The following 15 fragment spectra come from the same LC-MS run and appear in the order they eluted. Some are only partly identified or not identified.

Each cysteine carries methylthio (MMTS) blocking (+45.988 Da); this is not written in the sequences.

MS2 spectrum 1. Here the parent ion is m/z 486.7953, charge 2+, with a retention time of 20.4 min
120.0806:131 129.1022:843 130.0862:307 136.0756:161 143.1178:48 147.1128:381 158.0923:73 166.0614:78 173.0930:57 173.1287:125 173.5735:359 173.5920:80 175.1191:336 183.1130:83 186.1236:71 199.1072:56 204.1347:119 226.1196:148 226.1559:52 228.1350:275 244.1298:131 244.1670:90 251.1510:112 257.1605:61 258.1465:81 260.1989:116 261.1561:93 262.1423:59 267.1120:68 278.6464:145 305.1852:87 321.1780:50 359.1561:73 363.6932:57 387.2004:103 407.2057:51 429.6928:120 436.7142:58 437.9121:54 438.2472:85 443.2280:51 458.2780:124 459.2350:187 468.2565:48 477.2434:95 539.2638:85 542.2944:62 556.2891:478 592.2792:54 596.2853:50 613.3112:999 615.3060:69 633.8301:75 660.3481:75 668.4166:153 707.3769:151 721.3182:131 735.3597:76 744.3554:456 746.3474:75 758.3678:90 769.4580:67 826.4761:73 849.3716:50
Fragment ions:
129.1022,y1-H2O
147.1128,y1
130.0862,y1-NH3
668.4166,b6
204.1347,y2
305.1852,y3
826.4761,b8
186.1236,y2-H2O
769.4580,b7
Peptide call: RVLLGETGK
Confidence: tentative
Competing matches: none

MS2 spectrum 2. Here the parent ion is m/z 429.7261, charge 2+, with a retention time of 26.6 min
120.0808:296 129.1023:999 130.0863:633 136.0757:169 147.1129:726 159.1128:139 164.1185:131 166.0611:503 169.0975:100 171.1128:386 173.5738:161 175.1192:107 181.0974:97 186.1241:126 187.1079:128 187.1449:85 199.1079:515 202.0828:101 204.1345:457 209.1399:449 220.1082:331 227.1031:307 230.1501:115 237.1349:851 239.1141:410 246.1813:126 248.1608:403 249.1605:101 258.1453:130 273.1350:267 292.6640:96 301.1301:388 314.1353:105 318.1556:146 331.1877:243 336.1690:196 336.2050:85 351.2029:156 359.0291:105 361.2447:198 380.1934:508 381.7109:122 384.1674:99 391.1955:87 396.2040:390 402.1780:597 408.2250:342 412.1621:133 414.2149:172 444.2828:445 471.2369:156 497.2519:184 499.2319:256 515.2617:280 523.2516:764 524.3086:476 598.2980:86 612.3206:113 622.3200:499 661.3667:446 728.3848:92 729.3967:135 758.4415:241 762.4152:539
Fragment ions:
129.1023,y1-H2O
147.1129,y1
130.0863,y1-NH3
444.2828,y4
301.1301,b2
273.1350,a2
136.0757,imm(Y)
Peptide call: HYNPSLK
Confidence: tentative
Competing matches: none

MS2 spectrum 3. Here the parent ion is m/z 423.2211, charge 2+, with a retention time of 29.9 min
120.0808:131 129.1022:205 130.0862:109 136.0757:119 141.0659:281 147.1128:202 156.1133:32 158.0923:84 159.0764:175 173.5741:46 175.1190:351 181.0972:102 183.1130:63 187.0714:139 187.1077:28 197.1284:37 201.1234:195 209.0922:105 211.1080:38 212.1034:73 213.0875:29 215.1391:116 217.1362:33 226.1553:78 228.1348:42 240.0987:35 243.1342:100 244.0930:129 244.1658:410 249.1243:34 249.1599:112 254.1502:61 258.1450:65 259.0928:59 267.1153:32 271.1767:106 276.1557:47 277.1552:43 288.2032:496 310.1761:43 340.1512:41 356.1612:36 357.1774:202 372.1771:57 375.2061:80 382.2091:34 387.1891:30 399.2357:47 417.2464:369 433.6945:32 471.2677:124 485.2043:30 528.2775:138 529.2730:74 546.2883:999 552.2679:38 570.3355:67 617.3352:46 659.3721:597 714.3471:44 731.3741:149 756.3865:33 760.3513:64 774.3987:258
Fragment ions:
546.2883,y4
659.3721,y5
288.2032,y2
417.2464,y3
175.1190,y1
774.3987,y6
159.0764,a2
187.0714,b2
528.2775,y4-H2O
215.1391,internal IE-CO
271.1767,y2-NH3
243.1342,internal IE
158.0923,y1-NH3
259.0928,internal EE
372.1771,internal IEE
399.2357,y3-H2O
756.3865,y6-H2O
Peptide call: ADIEEIR
Confidence: firm
Competing matches: none
Intensity explained: 50%
Protein match: Nucleobindin-2 (Nucb2, P81117)
Residues the ladder does not order: none

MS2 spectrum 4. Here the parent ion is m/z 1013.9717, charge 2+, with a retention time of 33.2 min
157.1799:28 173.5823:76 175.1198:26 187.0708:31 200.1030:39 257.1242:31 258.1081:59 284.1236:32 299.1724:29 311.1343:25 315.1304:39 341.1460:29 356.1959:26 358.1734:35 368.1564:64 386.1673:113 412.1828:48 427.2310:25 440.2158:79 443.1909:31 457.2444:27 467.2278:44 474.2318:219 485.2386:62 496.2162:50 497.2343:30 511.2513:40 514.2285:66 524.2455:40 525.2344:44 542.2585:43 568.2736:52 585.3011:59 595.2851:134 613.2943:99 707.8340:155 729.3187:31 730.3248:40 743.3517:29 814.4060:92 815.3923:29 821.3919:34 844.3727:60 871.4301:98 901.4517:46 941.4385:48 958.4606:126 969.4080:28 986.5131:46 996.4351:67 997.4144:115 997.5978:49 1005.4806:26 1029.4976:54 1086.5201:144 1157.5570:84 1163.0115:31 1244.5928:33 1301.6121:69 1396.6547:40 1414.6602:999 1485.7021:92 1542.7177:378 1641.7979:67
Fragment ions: none
Peptide call: no reliable match

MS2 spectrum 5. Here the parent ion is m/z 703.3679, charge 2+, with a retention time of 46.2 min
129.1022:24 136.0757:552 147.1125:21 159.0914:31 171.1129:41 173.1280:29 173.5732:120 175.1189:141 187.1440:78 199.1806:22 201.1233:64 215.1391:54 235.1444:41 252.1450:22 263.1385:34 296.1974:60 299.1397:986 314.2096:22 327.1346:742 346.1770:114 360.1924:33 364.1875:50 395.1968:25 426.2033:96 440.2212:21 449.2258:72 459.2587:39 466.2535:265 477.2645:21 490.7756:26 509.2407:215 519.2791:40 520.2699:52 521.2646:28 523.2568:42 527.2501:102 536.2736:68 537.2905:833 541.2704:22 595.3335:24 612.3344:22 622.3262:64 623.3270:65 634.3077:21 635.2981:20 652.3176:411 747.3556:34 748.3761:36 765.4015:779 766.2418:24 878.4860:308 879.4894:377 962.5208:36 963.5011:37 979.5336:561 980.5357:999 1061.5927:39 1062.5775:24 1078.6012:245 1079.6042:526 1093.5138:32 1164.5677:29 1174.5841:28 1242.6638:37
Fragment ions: none
Peptide call: no reliable match
Some peaks fit a peptide that may have been co-isolated: YYVTIIDAPGHR (2+, m/z 702.87): y1 175.1189, b2 327.1346, b3 426.2033, y4 466.2535, b4 527.2501, y5 537.2905, y6 652.3176, y7 765.4015, y8 878.4860, y9 979.5336, y10 1078.6012

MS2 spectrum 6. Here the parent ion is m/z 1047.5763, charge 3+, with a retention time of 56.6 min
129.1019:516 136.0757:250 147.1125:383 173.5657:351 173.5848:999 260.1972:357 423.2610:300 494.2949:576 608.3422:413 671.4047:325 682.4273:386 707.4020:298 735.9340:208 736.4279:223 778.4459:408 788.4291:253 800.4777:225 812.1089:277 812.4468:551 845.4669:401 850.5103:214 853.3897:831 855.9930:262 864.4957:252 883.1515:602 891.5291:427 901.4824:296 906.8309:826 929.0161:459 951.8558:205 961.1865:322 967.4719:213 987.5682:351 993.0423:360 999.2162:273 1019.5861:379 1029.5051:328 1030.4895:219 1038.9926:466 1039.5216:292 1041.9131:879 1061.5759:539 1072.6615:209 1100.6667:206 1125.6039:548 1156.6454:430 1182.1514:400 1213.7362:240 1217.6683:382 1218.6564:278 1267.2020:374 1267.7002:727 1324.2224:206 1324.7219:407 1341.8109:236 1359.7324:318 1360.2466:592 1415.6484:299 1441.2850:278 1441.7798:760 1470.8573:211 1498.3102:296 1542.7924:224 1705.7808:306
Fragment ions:
1041.9131,p-NH3+++
1441.7798,b25++ 13C
1267.7002,y11-NH3
494.2949,y4
1125.6039,b19++
1061.5759,b18++
129.1019,y1-H2O
929.0161,b16++
1156.6454,y10
891.5291,y8
608.3422,y5
778.4459,y7
1324.7219,b23++ 13C
1182.1514,b20++
682.4273,b6
147.1125,y1
1217.6683,b21++
1019.5861,y9
1267.2020,b22++
993.0423,b17++
260.1972,y2
987.5682,b9
671.4047,b12++
1359.7324,b24++
423.2610,y3
707.4020,y6
1441.2850,b25++
855.9930,b15-NH3++
864.4957,b15++
136.0757,imm(Y)
1213.7362,b11
1341.8109,b12
1542.7924,y13
850.5103,b8
1470.8573,b13
1072.6615,a10
735.9340,b13++
1324.2224,b23++
1100.6667,b10
Peptide call: ALEVIRPAHILQEKEEQHQLAVNAYLK
Confidence: firm
Competing matches: none
Intensity explained: 60%
Protein match: Eukaryotic translation initiation factor 3 subunit A (Eif3a, P23116)
Residues the ladder does not order: A1-R6, P7-A8

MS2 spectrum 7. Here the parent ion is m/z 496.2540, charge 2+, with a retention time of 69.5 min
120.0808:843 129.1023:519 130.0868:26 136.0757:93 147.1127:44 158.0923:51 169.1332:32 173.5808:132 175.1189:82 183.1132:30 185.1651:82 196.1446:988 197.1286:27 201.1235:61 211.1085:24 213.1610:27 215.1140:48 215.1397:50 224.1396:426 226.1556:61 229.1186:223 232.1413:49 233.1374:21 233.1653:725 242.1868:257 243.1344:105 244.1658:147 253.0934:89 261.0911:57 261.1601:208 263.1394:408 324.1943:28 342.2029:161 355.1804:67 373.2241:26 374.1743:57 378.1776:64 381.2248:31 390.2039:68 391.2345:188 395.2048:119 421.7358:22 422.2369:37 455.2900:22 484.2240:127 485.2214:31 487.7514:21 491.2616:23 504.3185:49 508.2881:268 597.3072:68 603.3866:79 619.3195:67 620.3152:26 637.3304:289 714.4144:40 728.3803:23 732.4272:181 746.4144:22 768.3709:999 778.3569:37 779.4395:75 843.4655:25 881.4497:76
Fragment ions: none
Peptide call: unassigned

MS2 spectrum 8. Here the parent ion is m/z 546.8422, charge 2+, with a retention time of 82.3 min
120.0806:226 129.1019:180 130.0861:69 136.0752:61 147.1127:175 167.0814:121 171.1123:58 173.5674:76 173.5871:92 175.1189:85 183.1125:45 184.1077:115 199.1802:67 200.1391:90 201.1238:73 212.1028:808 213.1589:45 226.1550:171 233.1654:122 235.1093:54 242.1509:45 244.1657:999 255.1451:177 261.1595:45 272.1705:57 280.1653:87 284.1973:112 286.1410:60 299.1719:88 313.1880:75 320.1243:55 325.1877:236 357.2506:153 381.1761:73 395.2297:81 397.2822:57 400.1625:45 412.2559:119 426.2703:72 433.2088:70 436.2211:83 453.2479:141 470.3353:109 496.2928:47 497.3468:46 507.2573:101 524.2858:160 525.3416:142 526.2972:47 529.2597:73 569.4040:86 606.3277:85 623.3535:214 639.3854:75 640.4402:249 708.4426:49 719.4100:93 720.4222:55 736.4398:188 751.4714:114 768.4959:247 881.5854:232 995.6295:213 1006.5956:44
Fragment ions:
244.1657,y2
736.4398,b7
129.1019,y1-H2O
147.1127,y1
226.1550,y2-H2O
357.2506,y3
719.4100,b7-NH3
313.1880,internal PKS
426.2703,y4-H2O
130.0861,y1-NH3
708.4426,a7
261.1595,b5++
Peptide call: [Gln->pyro-Glu]-QKALPKSLPK
Confidence: tentative
Competing matches: none

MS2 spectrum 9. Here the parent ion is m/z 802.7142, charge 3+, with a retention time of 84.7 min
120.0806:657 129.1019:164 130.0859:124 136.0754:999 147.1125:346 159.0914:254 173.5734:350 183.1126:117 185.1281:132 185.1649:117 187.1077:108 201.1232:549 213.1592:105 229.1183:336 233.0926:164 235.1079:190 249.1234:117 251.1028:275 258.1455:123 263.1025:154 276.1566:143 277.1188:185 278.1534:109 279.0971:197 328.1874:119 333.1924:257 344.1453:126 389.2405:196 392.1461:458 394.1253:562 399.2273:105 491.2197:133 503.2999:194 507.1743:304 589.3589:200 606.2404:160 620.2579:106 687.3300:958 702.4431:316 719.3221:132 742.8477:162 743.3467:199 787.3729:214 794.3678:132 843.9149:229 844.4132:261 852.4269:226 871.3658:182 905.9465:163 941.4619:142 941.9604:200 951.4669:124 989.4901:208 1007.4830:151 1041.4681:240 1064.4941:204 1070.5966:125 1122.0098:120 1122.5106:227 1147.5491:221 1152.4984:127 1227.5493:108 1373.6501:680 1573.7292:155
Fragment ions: none
Peptide call: no reliable match
Some peaks fit a peptide that may have been co-isolated: IDFEDVIAEPEGTHSFDGIWK (3+, m/z 802.38): y1 147.1125, b2 229.1183, y2 333.1924, y4 503.2999, b5 620.2579, b6 719.3221, y7 852.4269, y8 989.4901, y10 1147.5491, y12 1373.6501, y14 1573.7292

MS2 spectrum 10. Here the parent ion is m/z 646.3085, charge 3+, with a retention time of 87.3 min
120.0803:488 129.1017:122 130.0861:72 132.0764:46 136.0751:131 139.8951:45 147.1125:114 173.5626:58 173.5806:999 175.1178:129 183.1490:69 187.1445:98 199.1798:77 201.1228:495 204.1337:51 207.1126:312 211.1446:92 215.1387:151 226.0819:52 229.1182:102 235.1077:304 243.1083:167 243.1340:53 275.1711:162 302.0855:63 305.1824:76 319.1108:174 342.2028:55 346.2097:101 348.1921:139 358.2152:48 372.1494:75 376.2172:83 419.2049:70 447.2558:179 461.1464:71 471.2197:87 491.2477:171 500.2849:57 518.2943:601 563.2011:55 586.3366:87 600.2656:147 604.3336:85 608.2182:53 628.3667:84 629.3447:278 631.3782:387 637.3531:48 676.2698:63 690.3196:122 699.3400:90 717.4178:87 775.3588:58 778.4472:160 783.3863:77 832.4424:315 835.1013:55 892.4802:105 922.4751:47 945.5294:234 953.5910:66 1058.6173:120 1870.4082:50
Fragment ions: none
Peptide call: unidentified

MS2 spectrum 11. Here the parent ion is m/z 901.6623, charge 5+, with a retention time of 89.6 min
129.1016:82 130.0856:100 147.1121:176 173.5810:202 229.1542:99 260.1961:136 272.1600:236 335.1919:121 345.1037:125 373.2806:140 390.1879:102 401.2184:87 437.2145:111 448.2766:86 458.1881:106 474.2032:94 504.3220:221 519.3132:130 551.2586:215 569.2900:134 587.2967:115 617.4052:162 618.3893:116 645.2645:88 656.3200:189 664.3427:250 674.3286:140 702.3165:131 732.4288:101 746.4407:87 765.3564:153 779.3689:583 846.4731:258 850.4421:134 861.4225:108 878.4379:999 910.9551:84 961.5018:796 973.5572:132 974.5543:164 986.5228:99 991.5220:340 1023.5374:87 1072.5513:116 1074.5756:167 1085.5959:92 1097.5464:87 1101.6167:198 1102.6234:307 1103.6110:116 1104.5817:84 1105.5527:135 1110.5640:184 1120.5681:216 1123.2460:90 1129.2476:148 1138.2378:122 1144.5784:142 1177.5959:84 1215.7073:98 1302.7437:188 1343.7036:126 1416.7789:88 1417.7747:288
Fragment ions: none
Peptide call: unidentified

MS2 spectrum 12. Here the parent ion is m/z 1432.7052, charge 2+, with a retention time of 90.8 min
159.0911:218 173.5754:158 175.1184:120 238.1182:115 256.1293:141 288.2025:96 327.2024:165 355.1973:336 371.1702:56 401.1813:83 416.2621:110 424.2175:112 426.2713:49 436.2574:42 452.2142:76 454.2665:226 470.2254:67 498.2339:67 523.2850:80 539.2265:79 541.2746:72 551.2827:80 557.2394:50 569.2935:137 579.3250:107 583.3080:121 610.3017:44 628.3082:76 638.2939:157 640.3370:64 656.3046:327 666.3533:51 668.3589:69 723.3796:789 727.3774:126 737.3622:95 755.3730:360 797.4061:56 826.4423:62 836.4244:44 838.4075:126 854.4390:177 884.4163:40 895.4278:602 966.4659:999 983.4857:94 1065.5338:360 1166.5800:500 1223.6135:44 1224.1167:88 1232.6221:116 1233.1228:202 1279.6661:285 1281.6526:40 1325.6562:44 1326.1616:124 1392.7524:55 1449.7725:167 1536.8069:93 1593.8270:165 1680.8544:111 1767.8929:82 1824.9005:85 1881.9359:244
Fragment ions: none
Peptide call: none found

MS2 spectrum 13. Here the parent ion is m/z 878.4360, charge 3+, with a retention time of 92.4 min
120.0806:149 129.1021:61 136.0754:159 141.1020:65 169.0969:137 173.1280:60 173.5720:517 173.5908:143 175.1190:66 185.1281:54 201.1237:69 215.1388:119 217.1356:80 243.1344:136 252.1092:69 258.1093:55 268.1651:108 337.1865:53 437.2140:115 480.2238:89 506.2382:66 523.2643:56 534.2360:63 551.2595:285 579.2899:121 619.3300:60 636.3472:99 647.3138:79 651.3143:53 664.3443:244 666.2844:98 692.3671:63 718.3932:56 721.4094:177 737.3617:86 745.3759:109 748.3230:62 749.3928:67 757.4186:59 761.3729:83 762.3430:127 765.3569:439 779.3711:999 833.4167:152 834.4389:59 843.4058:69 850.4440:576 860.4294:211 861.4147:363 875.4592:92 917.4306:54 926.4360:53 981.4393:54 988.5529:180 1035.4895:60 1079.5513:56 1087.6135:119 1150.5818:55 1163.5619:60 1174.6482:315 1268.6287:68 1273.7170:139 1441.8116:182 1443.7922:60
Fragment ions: none
Peptide call: not identified

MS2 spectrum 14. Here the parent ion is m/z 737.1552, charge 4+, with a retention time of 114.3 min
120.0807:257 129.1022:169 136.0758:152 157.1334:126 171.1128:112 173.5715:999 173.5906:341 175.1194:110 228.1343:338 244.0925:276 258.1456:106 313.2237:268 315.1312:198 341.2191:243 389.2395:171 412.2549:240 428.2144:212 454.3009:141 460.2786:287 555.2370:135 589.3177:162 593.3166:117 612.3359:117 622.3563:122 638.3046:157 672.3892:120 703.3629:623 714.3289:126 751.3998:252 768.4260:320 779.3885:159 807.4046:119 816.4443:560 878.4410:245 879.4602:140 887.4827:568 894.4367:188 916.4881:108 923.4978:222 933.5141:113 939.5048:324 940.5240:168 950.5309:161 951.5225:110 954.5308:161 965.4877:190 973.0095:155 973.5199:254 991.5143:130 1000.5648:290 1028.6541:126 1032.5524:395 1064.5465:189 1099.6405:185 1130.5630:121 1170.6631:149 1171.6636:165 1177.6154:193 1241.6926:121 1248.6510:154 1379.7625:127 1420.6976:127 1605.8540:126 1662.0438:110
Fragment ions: none
Peptide call: no confident match
Some peaks fit a peptide that may have been co-isolated: IGGILANELSVDEAALHAAVIAINEAIEK (4+, m/z 736.91): b2 171.1128, b3 228.1343, b4 341.2191, y3 389.2395, b5 454.3009, y4 460.2786, y5 589.3177, y6 703.3629, b8 768.4260, y7 816.4443, y8 887.4827, y9 1000.5648, y10 1099.6405

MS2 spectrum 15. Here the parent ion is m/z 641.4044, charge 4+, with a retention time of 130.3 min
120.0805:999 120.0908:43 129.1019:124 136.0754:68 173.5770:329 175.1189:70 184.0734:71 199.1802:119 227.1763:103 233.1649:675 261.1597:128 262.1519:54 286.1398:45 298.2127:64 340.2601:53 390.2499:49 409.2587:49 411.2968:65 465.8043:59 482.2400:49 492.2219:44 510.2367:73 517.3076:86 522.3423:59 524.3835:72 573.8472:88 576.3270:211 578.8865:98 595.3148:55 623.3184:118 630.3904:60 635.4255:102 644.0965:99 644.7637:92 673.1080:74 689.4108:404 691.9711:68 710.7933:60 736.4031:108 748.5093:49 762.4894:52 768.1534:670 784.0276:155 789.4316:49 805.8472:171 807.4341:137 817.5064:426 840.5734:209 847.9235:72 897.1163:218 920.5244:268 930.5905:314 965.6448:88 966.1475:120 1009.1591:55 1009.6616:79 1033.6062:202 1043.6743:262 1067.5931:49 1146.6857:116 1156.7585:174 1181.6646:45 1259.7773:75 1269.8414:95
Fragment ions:
120.0805,imm(F)
233.1649,a2
768.1534,y20+++
817.5064,y6
689.4108,y5
930.5905,y7
1043.6743,y8
897.1163,y15++
576.3270,y4
840.5734,y14++
1156.7585,y9
805.8472,y21+++
784.0276,y13++
261.1597,b2
966.1475,y16++ 13C
199.1802,internal LL-CO
227.1763,internal LL
635.4255,y10++
644.0965,y16+++
578.8865,y9++
1269.8414,y10
965.6448,y16++
1009.6616,y17++ 13C
673.1080,y17+++
175.1189,y1
691.9711,y11++
411.2968,internal LLAI
298.2127,internal LLA
465.8043,y7++
522.3423,y8++
1009.1591,y17++
262.1519,y2
340.2601,internal IIL
409.2587,y6++
1067.5931,b10
748.5093,y12++
390.2499,y3
286.1398,internal LGD
Peptide call: FLGDLSHLLAIILLLLKIWKSR
Confidence: firm
Competing matches: none
Intensity explained: 73%
Protein match: ER lumen protein-retaining receptor 1 (Kdelr1, Q99JH8)
Residues the ladder does not order: G3-L5

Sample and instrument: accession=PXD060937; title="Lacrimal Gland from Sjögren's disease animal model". The sample material stems from Mus musculus. The sample: material: lacrimal gland; strain: BALB/c; health: healthy control; time: 38 weeks of age; extract: urea lysate, S-Trap tryptic digest. Protease: trypsin. Instrument: Orbitrap Fusion ETD (fragmentation by HCD).